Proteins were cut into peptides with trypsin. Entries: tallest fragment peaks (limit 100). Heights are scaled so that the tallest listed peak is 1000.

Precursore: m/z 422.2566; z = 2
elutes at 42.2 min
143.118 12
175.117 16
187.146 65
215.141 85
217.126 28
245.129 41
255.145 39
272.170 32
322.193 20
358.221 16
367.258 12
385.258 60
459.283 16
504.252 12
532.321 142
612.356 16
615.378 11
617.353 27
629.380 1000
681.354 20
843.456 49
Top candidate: TLPFIPR (high)
PTMs: none
Chemical formula: C41H66N10O9
Theoretical neutral mass: 842.5014 Da
Mass error: -3.3 ppm
Backbone bonds with an ion: 5 of 6
Neutral mass: 842.499 Da
Ions assigned: 175.117 y1 | 272.170 y2 | 385.258 y3 | 532.321 y4 | 629.380 y5 | 215.141 b2 | 255.145 y2-NH3 | 612.356 y5-NH3 | 187.146 a2 | 245.129 internal PF